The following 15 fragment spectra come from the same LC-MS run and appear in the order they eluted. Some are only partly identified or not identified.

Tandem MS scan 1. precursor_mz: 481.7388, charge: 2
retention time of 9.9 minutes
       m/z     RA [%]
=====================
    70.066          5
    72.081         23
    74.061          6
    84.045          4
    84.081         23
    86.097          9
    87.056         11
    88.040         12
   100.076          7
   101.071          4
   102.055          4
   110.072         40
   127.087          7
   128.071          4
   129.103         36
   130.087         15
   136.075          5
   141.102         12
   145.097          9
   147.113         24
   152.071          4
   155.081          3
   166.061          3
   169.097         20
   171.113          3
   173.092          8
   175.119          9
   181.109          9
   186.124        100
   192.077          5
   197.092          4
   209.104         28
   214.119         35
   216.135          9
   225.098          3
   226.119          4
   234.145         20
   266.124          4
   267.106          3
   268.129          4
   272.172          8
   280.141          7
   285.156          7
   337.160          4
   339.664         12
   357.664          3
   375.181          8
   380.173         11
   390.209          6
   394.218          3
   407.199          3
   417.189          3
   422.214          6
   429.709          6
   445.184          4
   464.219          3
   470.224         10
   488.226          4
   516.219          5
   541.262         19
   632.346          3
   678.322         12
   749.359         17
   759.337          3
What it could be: unknown

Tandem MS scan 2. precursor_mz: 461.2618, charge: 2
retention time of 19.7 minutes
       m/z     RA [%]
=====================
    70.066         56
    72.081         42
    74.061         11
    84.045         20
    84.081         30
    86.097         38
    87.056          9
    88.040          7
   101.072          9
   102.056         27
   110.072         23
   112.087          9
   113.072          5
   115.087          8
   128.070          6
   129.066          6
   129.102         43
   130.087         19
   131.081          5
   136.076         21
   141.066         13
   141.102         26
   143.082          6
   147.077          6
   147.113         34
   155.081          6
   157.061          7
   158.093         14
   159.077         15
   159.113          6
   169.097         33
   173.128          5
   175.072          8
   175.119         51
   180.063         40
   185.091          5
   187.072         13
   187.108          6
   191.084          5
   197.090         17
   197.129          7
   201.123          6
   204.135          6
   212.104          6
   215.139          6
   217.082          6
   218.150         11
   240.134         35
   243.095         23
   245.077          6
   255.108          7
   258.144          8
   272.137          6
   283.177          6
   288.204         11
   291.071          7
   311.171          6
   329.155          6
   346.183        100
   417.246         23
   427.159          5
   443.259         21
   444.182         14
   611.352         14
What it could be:
1) PAAAPAPAAGK (very high)
Matched intensity: 32%
Bond coverage: 6 of 10
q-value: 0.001
What each peak is: 147.113 y1, 204.135 y2, 443.259 y5, 611.352 y7, 169.097 b2, 240.134 b3, 311.171 b4, 129.102 y1-H2O, 130.087 y1-NH3, 187.108 y2-NH3, 258.144 y3-NH3, 141.102 a2, 283.177 a4, 70.066 immonium P, 84.081 immonium K-NH3

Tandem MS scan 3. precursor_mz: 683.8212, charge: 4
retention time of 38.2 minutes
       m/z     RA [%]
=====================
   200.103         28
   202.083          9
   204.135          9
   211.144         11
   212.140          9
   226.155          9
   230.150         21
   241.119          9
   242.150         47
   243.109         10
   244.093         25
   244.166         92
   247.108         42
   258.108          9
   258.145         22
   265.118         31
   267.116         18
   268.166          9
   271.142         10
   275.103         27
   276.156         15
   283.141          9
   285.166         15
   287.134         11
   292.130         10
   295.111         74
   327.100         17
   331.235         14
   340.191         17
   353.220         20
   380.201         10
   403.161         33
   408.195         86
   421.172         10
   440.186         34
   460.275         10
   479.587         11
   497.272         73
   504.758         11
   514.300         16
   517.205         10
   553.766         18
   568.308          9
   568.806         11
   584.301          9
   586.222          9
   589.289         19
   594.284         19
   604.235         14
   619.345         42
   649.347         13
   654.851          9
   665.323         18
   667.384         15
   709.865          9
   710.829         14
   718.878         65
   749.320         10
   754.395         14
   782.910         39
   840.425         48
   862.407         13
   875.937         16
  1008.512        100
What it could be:
1) EYQNSTGNSADGAAGATKPNEAHEAIK at M+1 (high)
Matched intensity: 37%
Bond coverage: 11 of 26
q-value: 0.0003
What each peak is: 331.235 y3, 460.275 y4, 1008.512 y9, 504.758 y9 2+, 568.806 y10 2+, 654.851 y12 2+, 718.878 y14 2+, 479.587 y14 3+, 754.395 y15 2+, 782.910 y16 2+, 840.425 y17 2+, 875.937 y18 2+, 584.301 y18 3+, 421.172 b3, 709.865 y14-H2O 2+, 275.103 b2-H2O, 403.161 b3-H2O, 517.205 b4-H2O, 604.235 b5-H2O, 265.118 a2, 200.103 internal GAA, 244.093 internal ADG, 271.142 internal AAGA

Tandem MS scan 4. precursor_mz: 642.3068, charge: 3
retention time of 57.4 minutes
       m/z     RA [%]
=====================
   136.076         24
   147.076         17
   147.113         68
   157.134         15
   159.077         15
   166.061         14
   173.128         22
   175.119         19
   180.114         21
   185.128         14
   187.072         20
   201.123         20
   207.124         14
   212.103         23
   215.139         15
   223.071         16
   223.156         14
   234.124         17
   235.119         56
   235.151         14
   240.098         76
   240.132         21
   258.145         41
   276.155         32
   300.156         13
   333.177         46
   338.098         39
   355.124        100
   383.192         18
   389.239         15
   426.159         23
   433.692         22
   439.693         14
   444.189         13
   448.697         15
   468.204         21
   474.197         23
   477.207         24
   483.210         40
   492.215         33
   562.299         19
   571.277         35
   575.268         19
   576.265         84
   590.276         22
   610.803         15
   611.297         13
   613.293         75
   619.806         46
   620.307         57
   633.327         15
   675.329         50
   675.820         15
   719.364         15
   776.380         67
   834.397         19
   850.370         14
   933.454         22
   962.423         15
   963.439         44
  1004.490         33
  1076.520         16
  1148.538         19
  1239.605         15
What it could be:
1) EQDALEPHATDEQAIEK at M+1 (very high)
Matched intensity: 36%
Bond coverage: 8 of 16
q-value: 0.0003
What each peak is: 147.113 y1, 276.155 y2, 389.239 y3, 933.454 y8, 1004.490 y9, 571.277 y10 2+, 619.806 y11 2+, 776.380 y14 2+, 258.145 y2-H2O, 610.803 y11-H2O 2+, 611.297 y11-NH3 2+, 240.098 b2-H2O, 355.124 b3-H2O, 426.159 b4-H2O, 300.156 internal DAL, 620.307 y11 2+ M+1

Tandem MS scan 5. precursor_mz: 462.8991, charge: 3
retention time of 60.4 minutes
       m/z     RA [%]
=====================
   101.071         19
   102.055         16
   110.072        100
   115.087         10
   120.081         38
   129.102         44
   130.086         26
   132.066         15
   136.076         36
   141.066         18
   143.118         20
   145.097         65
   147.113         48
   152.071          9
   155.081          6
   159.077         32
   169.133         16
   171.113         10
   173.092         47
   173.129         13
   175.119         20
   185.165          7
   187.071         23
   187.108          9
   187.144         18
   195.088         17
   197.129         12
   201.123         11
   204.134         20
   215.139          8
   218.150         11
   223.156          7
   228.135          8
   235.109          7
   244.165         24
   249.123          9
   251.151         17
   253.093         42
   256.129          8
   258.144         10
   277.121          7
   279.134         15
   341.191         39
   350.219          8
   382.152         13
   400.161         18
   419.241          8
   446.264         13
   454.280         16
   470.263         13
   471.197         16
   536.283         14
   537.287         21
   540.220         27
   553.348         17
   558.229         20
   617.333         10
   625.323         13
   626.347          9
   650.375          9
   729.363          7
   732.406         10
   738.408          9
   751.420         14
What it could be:
1) HDFASP[Oxidation]YVLHGK (low)
What each peak is: 147.113 y1, 204.134 y2, 341.191 y3, 454.280 y4, 553.348 y5, 625.323 y11 2+, 253.093 b2, 400.161 b3, 471.197 b4, 558.229 b5, 129.102 y1-H2O, 130.086 y1-NH3, 187.108 y2-NH3, 382.152 b3-H2O, 540.220 b5-H2O, 141.066 internal AS-H2O, 159.077 internal AS, 195.088 internal HG, 223.156 internal LH-CO, 251.151 internal LH, 350.219 internal VLH, 110.072 immonium H, 120.081 immonium F, 136.076 immonium Y

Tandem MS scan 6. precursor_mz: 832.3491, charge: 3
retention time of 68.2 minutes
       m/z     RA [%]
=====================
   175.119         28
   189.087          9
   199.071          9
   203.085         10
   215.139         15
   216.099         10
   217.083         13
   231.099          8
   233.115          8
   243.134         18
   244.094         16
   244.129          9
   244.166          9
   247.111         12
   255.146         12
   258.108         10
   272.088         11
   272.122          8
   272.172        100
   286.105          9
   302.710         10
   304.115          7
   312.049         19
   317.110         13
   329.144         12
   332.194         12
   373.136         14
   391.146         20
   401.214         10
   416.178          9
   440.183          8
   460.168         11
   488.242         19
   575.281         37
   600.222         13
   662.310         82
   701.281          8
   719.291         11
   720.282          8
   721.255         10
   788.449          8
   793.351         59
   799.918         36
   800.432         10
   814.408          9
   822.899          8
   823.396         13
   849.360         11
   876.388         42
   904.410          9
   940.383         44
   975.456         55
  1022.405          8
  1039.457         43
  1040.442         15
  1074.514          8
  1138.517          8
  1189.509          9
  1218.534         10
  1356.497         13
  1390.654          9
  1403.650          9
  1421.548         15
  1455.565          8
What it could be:
1) SSDTSSATSSESNDVVM[Oxidation]MSSSEPR at M+1 (high)
Matched intensity: 65%
Bond coverage: 11 of 23
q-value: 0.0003
What each peak is: 175.119 y1, 272.172 y2, 401.214 y3, 488.242 y4, 575.281 y5, 662.310 y6, 793.351 y7, 940.383 y8, 1039.457 y9, 1138.517 y10, 391.146 b4, 1356.497 b14, 1455.565 b15, 255.146 y2-NH3, 876.388 y8-CH4SO, 975.456 y9-CH4SO, 272.088 b3-H2O, 373.136 b4-H2O, 460.168 b5-H2O, 719.291 b8-H2O, 1022.405 b11-H2O, 189.087 internal TS, 199.071 internal DT-H2O, 217.083 internal DT, 247.111 internal VM[Oxidation], 286.105 internal SDT-H2O, 304.115 internal SDT, 317.110 internal SND, 329.144 internal NDV, 416.178 internal SNDV

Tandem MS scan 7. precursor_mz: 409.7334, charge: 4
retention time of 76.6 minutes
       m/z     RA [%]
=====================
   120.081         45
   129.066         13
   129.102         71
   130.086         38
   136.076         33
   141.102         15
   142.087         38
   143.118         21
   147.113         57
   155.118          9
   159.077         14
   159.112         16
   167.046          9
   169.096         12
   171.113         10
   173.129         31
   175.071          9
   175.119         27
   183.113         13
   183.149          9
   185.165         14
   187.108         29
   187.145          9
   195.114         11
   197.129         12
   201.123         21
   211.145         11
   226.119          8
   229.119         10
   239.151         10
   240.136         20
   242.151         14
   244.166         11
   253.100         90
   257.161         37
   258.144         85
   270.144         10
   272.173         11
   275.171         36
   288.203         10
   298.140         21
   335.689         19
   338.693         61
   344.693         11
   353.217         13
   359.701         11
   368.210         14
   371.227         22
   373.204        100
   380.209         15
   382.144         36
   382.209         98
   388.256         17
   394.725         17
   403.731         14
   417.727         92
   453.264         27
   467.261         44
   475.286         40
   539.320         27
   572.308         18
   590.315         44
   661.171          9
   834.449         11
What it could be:
1) K[Carboxymethyl]ALPAHSAVLDSLQK (moderate)
What each peak is: 147.113 y1, 275.171 y2, 388.256 y3, 475.286 y4, 590.315 y5, 258.144 b2, 371.227 b3, 539.320 b5, 338.693 b6 2+, 382.209 b7 2+, 834.449 b8, 417.727 b8 2+, 467.261 b9 2+, 129.102 y1-H2O, 130.086 y1-NH3, 257.161 y2-H2O, 572.308 y5-H2O, 240.136 b2-H2O, 353.217 b3-H2O, 373.204 b7-H2O 2+, 159.112 a1, 141.102 internal PA-CO, 143.118 internal AV-CO, 159.077 internal SA, 169.096 internal PA, 171.113 internal AV, 173.129 internal SL-CO, 183.113 internal SL-H2O, 183.149 internal LP-CO, 201.123 internal SL, 211.145 internal LP, 229.119 internal LD, 242.151 internal LQ

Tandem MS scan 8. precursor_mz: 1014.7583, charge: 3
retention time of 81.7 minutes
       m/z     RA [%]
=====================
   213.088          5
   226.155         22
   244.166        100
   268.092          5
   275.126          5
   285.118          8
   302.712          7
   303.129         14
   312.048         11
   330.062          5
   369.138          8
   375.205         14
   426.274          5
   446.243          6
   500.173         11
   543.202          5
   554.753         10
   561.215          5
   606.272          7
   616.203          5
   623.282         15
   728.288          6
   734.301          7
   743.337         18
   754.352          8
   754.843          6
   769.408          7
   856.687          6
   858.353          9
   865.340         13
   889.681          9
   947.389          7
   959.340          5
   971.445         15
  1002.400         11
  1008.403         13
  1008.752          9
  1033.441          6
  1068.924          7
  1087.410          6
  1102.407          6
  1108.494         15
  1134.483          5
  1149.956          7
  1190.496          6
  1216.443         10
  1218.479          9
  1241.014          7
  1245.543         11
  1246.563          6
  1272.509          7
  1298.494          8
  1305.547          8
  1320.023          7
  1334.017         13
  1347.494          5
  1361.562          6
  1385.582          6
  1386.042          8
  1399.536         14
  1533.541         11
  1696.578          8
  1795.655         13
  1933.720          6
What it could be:
1) SNTEETC[Carbamidomethyl]HQEMADYVHHLDHC[Carbamidomethyl]AMPK at M+2 (high)
Matched intensity: 56%
Bond coverage: 16 of 24
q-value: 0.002
What each peak is: 244.166 y2, 375.205 y3, 446.243 y4, 606.272 y5, 743.337 y6, 858.353 y7, 971.445 y8, 1108.494 y9, 554.753 y9 2+, 1245.543 y10, 623.282 y10 2+, 754.352 y12 2+, 303.129 b3, 561.215 b5, 959.340 b8, 1087.410 b9, 1216.443 b10, 1347.494 b11, 1533.541 b13, 1795.655 b15, 226.155 y2-H2O, 285.118 b3-H2O, 543.202 b5-H2O, 1008.403 parent-NH3 3+, 275.126 internal HH, 500.173 internal HC[Carbamidomethyl]AM

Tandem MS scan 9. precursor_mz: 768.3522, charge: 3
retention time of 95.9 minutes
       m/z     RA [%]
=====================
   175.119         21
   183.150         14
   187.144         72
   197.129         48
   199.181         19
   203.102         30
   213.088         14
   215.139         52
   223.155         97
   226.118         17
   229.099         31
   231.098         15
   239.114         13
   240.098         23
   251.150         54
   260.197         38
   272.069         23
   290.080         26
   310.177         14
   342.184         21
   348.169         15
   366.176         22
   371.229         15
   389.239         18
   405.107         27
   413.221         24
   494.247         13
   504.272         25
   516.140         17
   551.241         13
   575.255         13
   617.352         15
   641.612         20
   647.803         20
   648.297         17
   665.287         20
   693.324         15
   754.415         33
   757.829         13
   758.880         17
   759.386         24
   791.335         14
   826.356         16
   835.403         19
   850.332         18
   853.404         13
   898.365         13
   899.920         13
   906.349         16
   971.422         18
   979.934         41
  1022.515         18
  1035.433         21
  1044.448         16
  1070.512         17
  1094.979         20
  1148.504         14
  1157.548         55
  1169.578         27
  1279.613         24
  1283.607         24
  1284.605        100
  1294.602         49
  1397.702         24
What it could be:
1) ITEC[Carbamidomethyl]EDFLHSNSDHLDELK at M+1 (very high)
Matched intensity: 41%
Bond coverage: 13 of 18
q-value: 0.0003
What each peak is: 260.197 y2, 389.239 y3, 504.272 y4, 617.352 y5, 754.415 y6, 1070.512 y9, 1157.548 y10, 1294.602 y11, 647.803 y11 2+, 835.403 y14 2+, 899.920 y15 2+, 979.934 y16 2+, 1044.448 y17 2+, 1094.979 y18 2+, 215.139 b2, 371.229 y3-H2O, 971.422 y16-NH3 2+, 1035.433 y17-H2O 2+, 197.129 b2-H2O, 665.287 b11-NH3 2+, 187.144 a2, 366.176 internal DHL, 405.107 internal C[Carbamidomethyl]ED

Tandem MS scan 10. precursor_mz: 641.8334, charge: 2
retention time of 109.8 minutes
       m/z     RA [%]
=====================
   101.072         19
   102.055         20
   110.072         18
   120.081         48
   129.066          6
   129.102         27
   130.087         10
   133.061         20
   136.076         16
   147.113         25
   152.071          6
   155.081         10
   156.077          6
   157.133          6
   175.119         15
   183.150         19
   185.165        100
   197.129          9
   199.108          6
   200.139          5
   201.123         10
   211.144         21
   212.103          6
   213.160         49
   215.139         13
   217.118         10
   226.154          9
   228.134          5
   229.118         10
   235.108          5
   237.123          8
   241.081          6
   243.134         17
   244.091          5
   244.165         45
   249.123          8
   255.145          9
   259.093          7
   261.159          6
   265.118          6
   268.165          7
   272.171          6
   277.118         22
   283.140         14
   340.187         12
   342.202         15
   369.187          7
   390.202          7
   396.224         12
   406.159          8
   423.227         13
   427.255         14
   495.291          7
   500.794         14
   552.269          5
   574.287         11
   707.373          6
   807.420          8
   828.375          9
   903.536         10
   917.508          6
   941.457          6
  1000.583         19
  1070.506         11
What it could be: unassigned

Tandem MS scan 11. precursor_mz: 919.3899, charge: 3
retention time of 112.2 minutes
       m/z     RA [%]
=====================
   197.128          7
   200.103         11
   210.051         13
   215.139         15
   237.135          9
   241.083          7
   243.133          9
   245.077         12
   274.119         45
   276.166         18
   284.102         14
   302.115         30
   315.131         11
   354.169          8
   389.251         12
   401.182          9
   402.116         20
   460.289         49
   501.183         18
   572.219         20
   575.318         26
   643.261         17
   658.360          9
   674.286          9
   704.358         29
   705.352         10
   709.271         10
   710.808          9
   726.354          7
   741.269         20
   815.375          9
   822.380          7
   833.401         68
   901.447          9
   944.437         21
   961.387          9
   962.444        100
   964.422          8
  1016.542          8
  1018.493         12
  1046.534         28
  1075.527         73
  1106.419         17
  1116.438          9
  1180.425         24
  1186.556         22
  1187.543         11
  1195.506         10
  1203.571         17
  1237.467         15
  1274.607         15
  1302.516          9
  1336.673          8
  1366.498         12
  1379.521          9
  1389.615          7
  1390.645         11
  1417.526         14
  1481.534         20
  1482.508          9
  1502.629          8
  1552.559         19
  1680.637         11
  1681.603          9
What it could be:
1) DWGGM[Oxidation]REEEMEDAQLEEEDALTR at M+1 (moderate)
2) DWGGMREEEM[Oxidation]EDAQLEEEDALTR at M+1 (very low)
What each peak is under the best match: 276.166 y2, 389.251 y3, 460.289 y4, 575.318 y5, 704.358 y6, 833.401 y7, 962.444 y8, 1075.527 y9, 1203.571 y10, 1274.607 y11, 302.115 b2, 1106.419 b9, 1237.467 b10, 1366.498 b11, 1481.534 b12, 741.269 b12 2+, 1552.559 b13, 1680.637 b14, 944.437 y8-H2O, 1186.556 y10-NH3, 284.102 b2-H2O, 1417.526 b12-CH4SO, 274.119 a2, 197.128 internal LT-H2O, 200.103 internal AQ, 215.139 internal LT, 243.133 internal LE, 245.077 internal ED, 315.131 internal DAQ

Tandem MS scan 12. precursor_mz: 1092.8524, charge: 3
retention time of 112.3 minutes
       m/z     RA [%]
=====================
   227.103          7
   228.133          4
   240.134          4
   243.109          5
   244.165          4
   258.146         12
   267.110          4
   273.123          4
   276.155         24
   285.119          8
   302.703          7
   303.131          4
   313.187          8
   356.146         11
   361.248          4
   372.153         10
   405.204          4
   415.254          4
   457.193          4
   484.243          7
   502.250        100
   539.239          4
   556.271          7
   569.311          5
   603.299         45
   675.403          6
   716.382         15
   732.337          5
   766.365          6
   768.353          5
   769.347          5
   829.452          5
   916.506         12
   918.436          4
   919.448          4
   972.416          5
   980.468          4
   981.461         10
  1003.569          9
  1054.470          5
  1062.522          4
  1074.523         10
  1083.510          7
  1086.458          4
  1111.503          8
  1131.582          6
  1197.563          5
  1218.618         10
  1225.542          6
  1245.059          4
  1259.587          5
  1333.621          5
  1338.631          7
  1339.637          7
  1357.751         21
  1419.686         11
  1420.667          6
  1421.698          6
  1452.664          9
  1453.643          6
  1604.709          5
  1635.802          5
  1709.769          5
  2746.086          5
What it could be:
1) AIQNEMVGHMNLNTSSQSNSSQSLLTPEEK at M+2 (high)
Matched intensity: 69%
Bond coverage: 17 of 29
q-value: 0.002
What each peak is: 276.155 y2, 405.204 y3, 502.250 y4, 603.299 y5, 716.382 y6, 829.452 y7, 916.506 y8, 1131.582 y10, 1218.618 y11, 1419.686 y13, 313.187 b3, 556.271 b5, 980.468 b9, 1111.503 b10, 1225.542 b11, 1338.631 b12, 1452.664 b13, 258.146 y2-H2O, 484.243 y4-H2O, 539.239 b5-NH3, 769.347 b7-NH3, 768.353 b14-H2O 2+, 1709.769 b16-H2O, 1083.510 a10, 227.103 internal PE, 228.133 internal NL, 243.109 internal QN, 285.119 internal NTS-H2O, 303.131 internal NTS, 356.146 internal PEE, 372.153 internal QNE, 415.254 internal SLLT, 457.193 internal TPEE, 1339.637 b12 M+1

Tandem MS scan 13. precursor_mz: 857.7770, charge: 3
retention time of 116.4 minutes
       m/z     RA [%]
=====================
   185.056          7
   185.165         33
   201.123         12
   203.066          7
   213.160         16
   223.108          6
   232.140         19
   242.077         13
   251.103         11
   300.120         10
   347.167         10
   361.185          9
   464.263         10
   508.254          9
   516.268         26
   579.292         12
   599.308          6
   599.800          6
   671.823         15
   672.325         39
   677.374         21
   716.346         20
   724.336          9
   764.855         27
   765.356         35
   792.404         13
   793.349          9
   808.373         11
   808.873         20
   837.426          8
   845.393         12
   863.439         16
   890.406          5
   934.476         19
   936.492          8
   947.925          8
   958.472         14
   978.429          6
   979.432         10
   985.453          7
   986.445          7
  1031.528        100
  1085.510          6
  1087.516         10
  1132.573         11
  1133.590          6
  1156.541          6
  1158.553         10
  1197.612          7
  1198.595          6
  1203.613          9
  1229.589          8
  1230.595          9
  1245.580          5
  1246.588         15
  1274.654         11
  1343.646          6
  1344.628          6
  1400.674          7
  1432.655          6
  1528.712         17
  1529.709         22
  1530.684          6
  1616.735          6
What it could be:
1) VISGSQQHVNFVAATPAADNVAAFR at M+1 (high)
Matched intensity: 38%
Bond coverage: 14 of 24
What each peak is: 464.263 y4, 677.374 y6, 792.404 y7, 863.439 y8, 934.476 y9, 1031.528 y10, 516.268 y10 2+, 1132.573 y11, 1203.613 y12, 1274.654 y13, 213.160 b2, 837.426 b8, 936.492 b9, 1197.612 b11, 599.308 b11 2+, 1198.595 b24 2+, 185.165 a2, 361.185 internal VNF

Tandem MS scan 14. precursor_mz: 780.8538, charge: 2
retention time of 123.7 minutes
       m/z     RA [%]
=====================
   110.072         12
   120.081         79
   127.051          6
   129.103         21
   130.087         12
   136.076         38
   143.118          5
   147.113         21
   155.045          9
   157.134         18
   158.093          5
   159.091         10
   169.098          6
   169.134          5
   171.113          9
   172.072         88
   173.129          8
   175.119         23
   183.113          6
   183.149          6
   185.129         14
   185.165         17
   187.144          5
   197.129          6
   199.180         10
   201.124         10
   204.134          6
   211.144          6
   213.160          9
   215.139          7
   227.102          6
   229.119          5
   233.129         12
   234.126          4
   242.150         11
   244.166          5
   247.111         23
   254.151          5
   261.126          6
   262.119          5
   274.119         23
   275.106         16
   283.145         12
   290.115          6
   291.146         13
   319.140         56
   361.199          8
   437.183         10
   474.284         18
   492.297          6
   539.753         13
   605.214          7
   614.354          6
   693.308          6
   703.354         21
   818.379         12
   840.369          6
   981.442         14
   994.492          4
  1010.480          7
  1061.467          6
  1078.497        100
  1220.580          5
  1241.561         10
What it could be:
1) GNFYPYDNDIWR at M+1 (very high)
Matched intensity: 60%
Bond coverage: 9 of 11
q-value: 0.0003
What each peak is: 175.119 y1, 361.199 y2, 474.284 y3, 703.354 y5, 818.379 y6, 981.442 y7, 1078.497 y8, 539.753 y8 2+, 1241.561 y9, 172.072 b2, 319.140 b3, 158.093 y1-NH3, 1061.467 y8-NH3, 155.045 b2-NH3, 291.146 a3, 201.124 internal DI-CO, 229.119 internal DI, 233.129 internal YP-CO, 234.126 internal NF-CO, 261.126 internal YP, 262.119 internal NF, 120.081 immonium F, 136.076 immonium Y, 159.091 immonium W

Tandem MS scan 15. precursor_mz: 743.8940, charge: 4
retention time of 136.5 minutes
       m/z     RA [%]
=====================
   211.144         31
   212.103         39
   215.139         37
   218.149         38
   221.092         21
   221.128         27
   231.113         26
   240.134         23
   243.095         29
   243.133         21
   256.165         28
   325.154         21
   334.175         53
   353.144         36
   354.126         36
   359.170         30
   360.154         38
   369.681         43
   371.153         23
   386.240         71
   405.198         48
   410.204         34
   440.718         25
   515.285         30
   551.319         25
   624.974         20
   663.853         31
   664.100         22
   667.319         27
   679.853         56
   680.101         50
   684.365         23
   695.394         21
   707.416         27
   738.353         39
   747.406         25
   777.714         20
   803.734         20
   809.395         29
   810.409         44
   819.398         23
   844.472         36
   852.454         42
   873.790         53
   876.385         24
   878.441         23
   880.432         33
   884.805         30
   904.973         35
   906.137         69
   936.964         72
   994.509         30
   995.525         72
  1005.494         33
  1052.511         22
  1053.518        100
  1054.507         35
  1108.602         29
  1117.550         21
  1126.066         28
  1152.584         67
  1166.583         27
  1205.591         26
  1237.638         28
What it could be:
1) IAAPPLSAIQHPLEM[Oxidation]FARPSTPDEPAAK at M+1 (low)
2) IAAPPLSAIQHP[Oxidation]LEMFARPSTPDEPAAK at M+1 (very low)
3) IAAPPLSAIQHPLEMFARP[Oxidation]STPDEPAAK at M+1 (very low)
4) IAAPPLSAIQHPLEMFARPSTP[Oxidation]DEPAAK at M+1 (very low)
What each peak is under the best match: 218.149 y2, 386.240 y4, 515.285 y5, 936.964 y17 2+, 624.974 y17 3+, 1005.494 y18 2+, 1126.066 y20 2+, 803.734 y22 3+, 873.790 y24 3+, 906.137 y25 3+, 679.853 y25 4+, 256.165 b3, 810.409 y8-H2O, 1117.550 y20-NH3 2+, 1152.584 y21-H2O 2+, 240.134 internal AAP, 680.101 y25 4+ M+1

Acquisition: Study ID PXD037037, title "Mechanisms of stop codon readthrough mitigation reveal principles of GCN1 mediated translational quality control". The study covers Caenorhabditis elegans and Homo sapiens. enzyme=trypsin. Mass spectrometer: Q Exactive HF. Fragmentation method: HCD.